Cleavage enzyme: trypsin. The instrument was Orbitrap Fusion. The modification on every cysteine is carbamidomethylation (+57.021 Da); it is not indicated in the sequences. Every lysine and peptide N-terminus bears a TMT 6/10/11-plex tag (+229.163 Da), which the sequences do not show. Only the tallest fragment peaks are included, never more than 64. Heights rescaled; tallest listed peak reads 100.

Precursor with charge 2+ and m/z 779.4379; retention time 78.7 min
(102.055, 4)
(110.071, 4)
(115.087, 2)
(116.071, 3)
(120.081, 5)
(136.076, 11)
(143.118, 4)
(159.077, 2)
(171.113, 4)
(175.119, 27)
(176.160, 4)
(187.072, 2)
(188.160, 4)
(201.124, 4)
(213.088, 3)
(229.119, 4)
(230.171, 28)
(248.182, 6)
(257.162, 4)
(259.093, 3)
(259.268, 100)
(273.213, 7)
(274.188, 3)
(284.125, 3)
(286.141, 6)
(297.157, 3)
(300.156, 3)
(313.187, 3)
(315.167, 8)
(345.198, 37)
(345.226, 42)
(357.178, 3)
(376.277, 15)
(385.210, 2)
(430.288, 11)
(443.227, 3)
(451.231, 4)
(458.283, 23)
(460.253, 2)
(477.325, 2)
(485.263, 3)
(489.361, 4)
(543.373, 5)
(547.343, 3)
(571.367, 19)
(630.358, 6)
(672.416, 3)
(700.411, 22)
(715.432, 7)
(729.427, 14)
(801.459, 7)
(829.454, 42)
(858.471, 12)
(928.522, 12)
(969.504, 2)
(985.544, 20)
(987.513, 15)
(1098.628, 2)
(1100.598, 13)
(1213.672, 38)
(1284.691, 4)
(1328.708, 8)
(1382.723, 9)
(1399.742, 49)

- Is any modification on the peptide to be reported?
  The answer is no.

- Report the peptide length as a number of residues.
  12 residues.

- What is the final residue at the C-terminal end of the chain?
  R = arginine.

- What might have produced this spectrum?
  DLIEEVGLDAVR
Est. probability: 99%

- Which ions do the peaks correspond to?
  y1 at 175.119, y2 at 274.188, y3 at 345.226, y4 at 460.253, y6 at 630.358, y7 at 729.427, y8 at 858.471, y9 at 987.513, y10 at 1100.598, b1 at 345.198, b2 at 458.283, b3 at 571.367, b4 at 700.411, b5 at 829.454, b6 at 928.522, b7 at 985.544, b8 at 1098.628, b10 at 1284.691, y2-NH3 at 257.162, y4-NH3 at 443.227, y9-H2O at 969.504, a2 at 430.288, a3 at 543.373, a4 at 672.416, a5 at 801.459, internal GL-CO at 143.118, internal DA-CO at 159.077, internal GL at 171.113, internal DA at 187.072, internal EV-CO at 201.124, internal EV at 229.119, internal EE at 259.093, internal EVG at 286.141, internal LDA at 300.156, internal GLDA at 357.178, internal VGLD at 385.210, internal LIEE at 485.263, E immonium at 102.055, tag ion at 230.171